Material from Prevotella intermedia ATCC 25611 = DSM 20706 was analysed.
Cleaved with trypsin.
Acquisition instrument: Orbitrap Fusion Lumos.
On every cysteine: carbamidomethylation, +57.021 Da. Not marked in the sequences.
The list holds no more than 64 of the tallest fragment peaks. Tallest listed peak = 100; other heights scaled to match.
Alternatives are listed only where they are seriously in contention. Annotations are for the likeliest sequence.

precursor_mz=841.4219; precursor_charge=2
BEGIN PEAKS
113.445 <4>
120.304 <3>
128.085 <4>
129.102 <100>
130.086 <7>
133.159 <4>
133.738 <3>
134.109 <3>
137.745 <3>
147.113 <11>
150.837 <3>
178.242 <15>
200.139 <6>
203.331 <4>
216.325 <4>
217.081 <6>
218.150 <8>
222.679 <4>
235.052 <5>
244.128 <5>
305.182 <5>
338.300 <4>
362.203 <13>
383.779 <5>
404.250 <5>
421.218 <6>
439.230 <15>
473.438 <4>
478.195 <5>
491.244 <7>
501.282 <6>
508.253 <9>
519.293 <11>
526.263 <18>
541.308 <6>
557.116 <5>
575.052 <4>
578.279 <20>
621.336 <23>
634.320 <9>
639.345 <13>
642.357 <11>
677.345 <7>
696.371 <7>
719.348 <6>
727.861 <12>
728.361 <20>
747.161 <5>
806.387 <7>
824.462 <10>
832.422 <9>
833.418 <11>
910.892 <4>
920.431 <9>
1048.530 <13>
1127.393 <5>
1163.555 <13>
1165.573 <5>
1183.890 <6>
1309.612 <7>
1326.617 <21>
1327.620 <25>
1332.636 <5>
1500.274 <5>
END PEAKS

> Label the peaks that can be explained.
| m/z | ion |
|---|---|
| 147.113 | y1 +K |
| 218.150 | y2 +A |
| 305.182 | y3 +S |
| 362.203 | y4 +G |
| 491.244 | y5 +E |
| 578.279 | y6 +S |
| 677.345 | y7 +V |
| 806.387 | y8 +E |
| 920.431 | y9 +N |
| 1048.530 | y10 +K |
| 1163.555 | y11 +D |
| 1326.617 | y12 +Y |
| 727.861 | y13(2+) +K |
| 519.293 | b5 |
| 634.320 | b6 +D |
| 129.102 | y1-H2O |
| 130.086 | y1-NH3 |
| 719.348 | y13-NH3(2+) |
| 501.282 | b5-H2O |
| 200.139 | a3 |
| 832.422 | p-H2O(2+) |
| 728.361 | y13(2+) M+1 |
| 1327.620 | y12 M+1 |

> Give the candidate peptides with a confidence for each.
GGIKYDKNEVSEGSAK - 99%

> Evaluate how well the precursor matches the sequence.
With a calculated m/z of 841.4232, the error comes to -1.6 ppm.

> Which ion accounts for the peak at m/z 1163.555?
Ion: y11. m/z: 1163.555. Corresponds to the last 11 residues (DKNEVSEGSAK), charge 1+.

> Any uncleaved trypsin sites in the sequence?
2, on the C-terminal side of K4 and K7.